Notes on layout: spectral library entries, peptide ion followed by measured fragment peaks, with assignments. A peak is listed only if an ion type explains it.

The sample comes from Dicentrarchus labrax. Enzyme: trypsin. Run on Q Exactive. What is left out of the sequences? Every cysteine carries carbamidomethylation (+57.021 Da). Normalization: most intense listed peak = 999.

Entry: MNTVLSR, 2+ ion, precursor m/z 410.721
60.0453 = 175 immonium S; 72.0816 = 669 immonium V; 74.0609 = 111 immonium T; 86.0971 = 999 immonium L/I; 87.0560 = 105 immonium N; 104.0534 = 641 immonium M
112.0876 = 62 immonium R-NH3; 175.1190 = 336 y1; 229.0653 = 92 b2-NH3; 246.0907 = 144 b2; 262.1512 = 64 y2; 347.1404 = 60 b3
375.2355 = 286 y3; 474.3030 = 162 y4; 575.3502 = 159 y5; 689.3903 = 100 y6
P(correct): 0.99

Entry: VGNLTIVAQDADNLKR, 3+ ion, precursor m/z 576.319
129.1022 = 337 a2; 143.1178 = 540 internal VA-CO; 157.0972 = 288 b2; 171.1126 = 330 internal VA; 172.0713 = 157 internal GN; 175.1188 = 368 y1
185.1648 = 233 internal IV-CO; 187.1439 = 493 internal LT-CO; 197.1279 = 90 internal LT-H2O; 200.1388 = 273 y3-NH3^2; 213.1596 = 90 internal IV; 215.1388 = 587 internal LT
228.1337 = 94 internal NL; 271.1396 = 639 b3; 285.1550 = 124 internal GNL; 314.2069 = 132 internal TIV; 356.2286 = 178 internal NLK; 358.7051 = 82 y6^2
386.2027 = 94 internal GNLT; 471.2436 = 104 y8-H2O^2; 471.7362 = 86 y8-NH3^2; 480.2469 = 91 y8^2; 515.7676 = 266 y9^2; 530.3406 = 320 y4
565.3016 = 244 y10^2; 580.3458 = 73 b6-H2O; 581.3286 = 124 b6-NH3; 621.8431 = 96 y11^2; 645.3661 = 214 y5; 672.3679 = 118 y12^2
716.4033 = 435 y6; 831.4297 = 538 y7; 942.4663 = 158 y8-NH3; 959.4913 = 392 y8; 1030.5276 = 999 y9; 1129.5969 = 592 y10
1242.6803 = 145 y11
P(correct): 0.99

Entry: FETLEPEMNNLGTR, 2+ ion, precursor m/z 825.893
120.0809 = 184 immonium F; 175.1187 = 20 y1; 187.1440 = 106 internal TL-CO; 197.1287 = 12 internal TL-H2O; 199.1076 = 18 internal EP-CO; 213.0867 = 32 internal ET-H2O
215.1390 = 106 internal TL; 227.1023 = 21 internal EP; 231.0969 = 15 internal ET; 243.1336 = 31 internal LE; 249.1232 = 114 a2; 259.1072 = 18 b2-H2O
277.1180 = 178 b2; 326.1706 = 51 internal ETL-H2O; 333.1878 = 56 y3; 344.1811 = 56 internal ETL; 360.1548 = 141 b3-H2O; 378.1654 = 142 b3
446.2733 = 13 y4; 463.2542 = 22 a4; 473.2404 = 32 b4-H2O; 491.2488 = 21 b4; 516.2494 = 44 y9^2; 560.3113 = 15 y5
602.2801 = 28 b5-H2O; 620.2896 = 14 b5; 674.3574 = 36 y6; 805.3975 = 73 y7; 934.4402 = 30 y8; 1013.4832 = 15 y9-H2O
1014.4641 = 31 y9-NH3; 1031.4928 = 999 y9; 1142.5247 = 26 y10-H2O; 1160.5352 = 154 y10; 1273.6243 = 44 y11; 1374.6733 = 35 y12
P(correct): 0.99

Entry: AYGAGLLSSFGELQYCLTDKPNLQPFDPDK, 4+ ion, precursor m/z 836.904
235.1073 = 132 b2; 242.1496 = 178 internal LQ; 244.1283 = 77 y2-H2O; 262.1394 = 106 y2; 292.1287 = 211 b3; 300.1551 = 69 internal GEL
324.1005 = 130 internal YC; 325.1862 = 65 internal PNL; 334.1388 = 70 internal FGE; 341.1815 = 101 y3-H2O; 359.1917 = 999 y3; 360.1553 = 165 internal PFD
375.1680 = 77 internal CLT; 453.2447 = 93 internal PNLQ; 474.2183 = 107 y4; 505.2760 = 151 a6; 533.2709 = 150 b6; 621.2864 = 96 y5
628.3427 = 65 b7-H2O; 718.3392 = 824 y6; 757.8758 = 77 y13^2; 814.4164 = 99 y14^2; 829.3762 = 80 y7-NH3; 894.4335 = 110 y15^2
975.9652 = 161 y16^2; 1031.4785 = 74 y17-NH3^2; 1135.5438 = 68 b12-H2O; 1153.5521 = 188 b12; 1170.5768 = 373 y10; 1298.6692 = 78 y11
1514.7406 = 81 y13
P(correct): 0.90

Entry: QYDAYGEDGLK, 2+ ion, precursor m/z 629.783
88.0398 = 174 immonium D; 101.0713 = 216 a1; 129.1025 = 515 y1-H2O; 130.0865 = 244 y1-NH3; 136.0758 = 675 immonium Y; 147.1127 = 562 y1
264.1343 = 171 a2; 275.1030 = 346 b2-NH3; 317.2179 = 420 y3; 389.1452 = 186 b3-H2O; 390.1290 = 819 b3-NH3; 407.1537 = 72 b3
432.2453 = 258 y4; 460.1817 = 112 b4-H2O; 461.1664 = 104 b4-NH3; 465.1593 = 94 internal YGED; 618.3090 = 999 y6; 620.7791 = 367 prec-H2O^2
623.2456 = 89 b5-H2O; 781.3727 = 487 y7; 852.4071 = 240 y8; 967.4312 = 284 y9
P(correct): 0.99